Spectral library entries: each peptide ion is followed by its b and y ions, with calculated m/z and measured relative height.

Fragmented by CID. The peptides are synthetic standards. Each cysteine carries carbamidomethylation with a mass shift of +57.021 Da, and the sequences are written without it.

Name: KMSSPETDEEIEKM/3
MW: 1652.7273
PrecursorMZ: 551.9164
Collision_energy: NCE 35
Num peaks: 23
278.153 4 y2
330.655 1 b6²⁺
381.179 1 b7²⁺
389.686 1 y6²⁺
407.196 4 y3
434.207 2 b4
438.692 2 b8²⁺
497.724 3 y8²⁺
503.213 13 b9²⁺
520.280 9 y4
531.260 5 b5
567.735 3 b10²⁺
624.277 5 b11²⁺
649.323 3 y5
654.287 2 y11²⁺
660.302 3 b6
688.798 12 b12²⁺
697.803 2 y12²⁺
752.845 100 b13²⁺
761.350 1 b7
763.323 11 y13²⁺
778.365 2 y6
1376.589 2 b12

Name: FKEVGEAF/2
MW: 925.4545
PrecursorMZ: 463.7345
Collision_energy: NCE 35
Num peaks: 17
166.086 58 y1
237.123 43 y2
276.171 14 b2
281.155 1 b5²⁺
345.676 1 b6²⁺
366.166 2 y3
381.195 25 b7²⁺
390.200 3 y7²⁺
405.213 15 b3
423.187 31 y4
504.282 53 b4
522.256 5 y5
561.303 6 b5
651.298 13 y6
690.346 49 b6
761.383 100 b7
779.393 8 y7

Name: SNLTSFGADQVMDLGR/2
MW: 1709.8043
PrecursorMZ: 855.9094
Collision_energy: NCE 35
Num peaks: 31
315.166 3 b3
345.224 13 y3
416.214 6 b4
460.251 22 y4
467.227 3 y8²⁺
503.246 3 b5
531.256 2 y10²⁺
591.292 35 y5
604.790 2 y11²⁺
648.306 3 y12²⁺
650.314 10 b6
690.360 22 y6
698.830 8 y13²⁺
707.336 5 b7
755.372 17 y14²⁺
778.373 8 b8
812.393 2 y15²⁺
818.419 17 y7
893.400 7 b9
933.446 40 y8
1004.483 27 y9
1021.458 6 b10
1061.504 100 y10
1120.527 17 b11
1208.573 49 y11
1251.567 13 b12
1295.605 42 y12
1366.594 11 b13
1396.653 22 y13
1479.678 14 b14
1536.700 3 b15

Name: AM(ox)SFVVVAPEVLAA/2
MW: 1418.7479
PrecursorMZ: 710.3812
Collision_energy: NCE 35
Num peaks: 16
453.180 1 b4
502.287 1 y5
552.249 9 b5
599.340 44 y6
651.317 21 b6
670.377 100 y7
750.385 82 b7
769.445 12 y8
821.423 37 b8
868.514 11 y9
918.475 2 b9
967.582 2 y10
1114.651 3 y11
1146.586 4 b11
1201.683 2 y12
1259.670 6 b12

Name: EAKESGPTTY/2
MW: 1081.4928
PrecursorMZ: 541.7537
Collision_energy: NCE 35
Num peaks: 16
182.081 28 y1
201.087 30 b2
283.129 45 y2
329.182 12 b3
384.177 8 y3
441.714 5 y8²⁺
451.217 41 b9²⁺
458.225 23 b4
481.229 31 y4
602.278 22 b6
625.283 17 y6
699.331 5 b7
754.325 23 y7
800.378 52 b8
882.420 100 y8
901.426 62 b9

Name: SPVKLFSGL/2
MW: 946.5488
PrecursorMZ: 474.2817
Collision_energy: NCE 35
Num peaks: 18
185.092 15 b2
189.123 17 y2
276.155 25 y3
284.160 17 b3
380.224 1 b7²⁺
382.239 12 y7²⁺
408.734 9 b8²⁺
412.255 11 b4
423.224 13 y4
430.766 100 y8²⁺
525.340 14 b5
536.308 15 y5
664.403 52 y6
672.408 48 b6
759.440 30 b7
763.471 59 y7
816.461 29 b8
860.524 2 y8

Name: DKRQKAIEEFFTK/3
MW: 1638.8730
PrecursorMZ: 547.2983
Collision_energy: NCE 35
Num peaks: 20
248.160 12 y2
328.696 53 b5²⁺
364.214 29 b6²⁺
395.229 12 y3
420.756 65 b7²⁺
457.237 6 y7²⁺
485.277 24 b8²⁺
492.755 12 y8²⁺
528.289 35 b4
542.297 12 y4
623.333 18 b10²⁺
656.384 24 b5
671.340 47 y5
696.867 71 b11²⁺
698.883 41 y11²⁺
727.421 12 b6
747.391 100 b12²⁺
800.383 76 y6
913.467 47 y7
984.504 35 y8

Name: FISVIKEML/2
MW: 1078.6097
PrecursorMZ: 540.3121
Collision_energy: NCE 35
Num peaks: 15
261.160 30 b2
263.142 3 y2
348.192 5 b3
409.245 4 b7²⁺
410.236 2 y7²⁺
447.260 5 b4
474.765 16 b8²⁺
520.280 11 y4
560.344 4 b5
633.364 24 y5
688.439 3 b6
732.432 8 y6
817.482 7 b7
819.464 100 y7
948.522 18 b8

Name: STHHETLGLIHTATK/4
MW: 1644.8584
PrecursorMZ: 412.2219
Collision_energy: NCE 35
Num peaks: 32
147.113 1 y1
189.087 4 b2
232.106 2 b4²⁺
248.160 1 y2
279.156 4 y5²⁺
296.627 4 b5²⁺
319.198 3 y3
326.166 4 b9³⁺
335.698 4 y6²⁺
347.151 8 b6²⁺
392.240 13 y7²⁺
403.693 100 b7²⁺
420.245 14 y4
432.204 2 b8²⁺
440.914 6 y12³⁺
443.230 2 b12³⁺
463.205 3 b4
466.909 2 b13³⁺
477.293 9 y9²⁺
486.600 40 y13³⁺
488.746 12 b9²⁺
500.592 5 b14³⁺
520.283 5 y14³⁺
527.816 5 y10²⁺
545.288 5 b10²⁺
557.304 5 y5
592.247 2 b5
660.867 2 y12²⁺
670.388 2 y6
693.295 2 b6
699.860 1 b13²⁺
976.485 1 b9